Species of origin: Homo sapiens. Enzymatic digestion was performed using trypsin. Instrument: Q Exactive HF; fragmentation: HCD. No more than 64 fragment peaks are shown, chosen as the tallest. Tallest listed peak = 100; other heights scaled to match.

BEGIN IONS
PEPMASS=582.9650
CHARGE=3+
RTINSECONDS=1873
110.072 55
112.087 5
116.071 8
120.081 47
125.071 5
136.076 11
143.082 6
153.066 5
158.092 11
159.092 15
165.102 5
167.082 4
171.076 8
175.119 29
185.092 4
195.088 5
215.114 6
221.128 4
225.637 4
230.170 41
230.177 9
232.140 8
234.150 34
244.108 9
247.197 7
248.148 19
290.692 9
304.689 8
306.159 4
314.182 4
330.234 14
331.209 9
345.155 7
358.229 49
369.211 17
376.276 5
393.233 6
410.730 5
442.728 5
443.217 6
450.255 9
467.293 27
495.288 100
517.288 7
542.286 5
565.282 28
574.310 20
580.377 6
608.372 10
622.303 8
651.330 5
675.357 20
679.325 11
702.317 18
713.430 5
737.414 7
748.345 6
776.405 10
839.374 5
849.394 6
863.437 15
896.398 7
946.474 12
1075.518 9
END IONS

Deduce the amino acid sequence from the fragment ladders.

The precursor at m/z 582.9650 with charge 3+ has a neutral mass of 1745.873 Da.

y series read C-terminus first; origin at water plus a proton (19.018):
y1 175.119: +156.101 = R
y2 232.140: +57.021 = G
y3 331.209: +99.069 = V
y4 517.288: +186.079 = W
y5 574.310: +57.022 = G
y6 675.357: +101.047 = T
y7 776.405: +101.048 = T
y8 863.437: +87.032 = S
Final y -> MH+: 883.44 = an unresolved gap

b series, N-terminal end first, starting from the mass of a proton (1.007):
b1 358.229: +357.222 = Q with the terminal +229.16
b2 495.288: +137.059 = H
b3 608.372: +113.084 = L/I
b4 737.414: +129.042 = E

The complement of y 863.437 lies 147.04 from b 737.414: M(+15.99)

This spectrum was matched to (tmt)-QHIEM(ox)STTGWVGR, which has a computed mass of 1745.872 Da. The ladders do not distinguish L from I.

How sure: 0.99
Peak labels: 110.072 is immonium H | 112.087 is immonium R-NH3 | 158.092 is y1-NH3 | 159.092 is immonium W | 175.119 is y1 | 215.114 is y2-NH3 | 230.170 is whole tag | 232.140 is y2 | 244.108 is internal-GW | 248.148 is b2 2+ | 304.689 is b3 2+ | 314.182 is y3-NH3 | 330.234 is a1 | 331.209 is y3 | 345.155 is internal-TGW | 358.229 is b1 | 369.211 is b4 2+ | 442.728 is b5 2+ | 467.293 is a2 | 495.288 is b2 | 517.288 is y4 | 574.310 is y5 | 580.377 is a3 | 608.372 is b3 | 675.357 is y6 | 737.414 is b4 | 776.405 is y7 | 863.437 is y8 | 946.474 is y9-CH4SO | 1075.518 is y10-CH4SO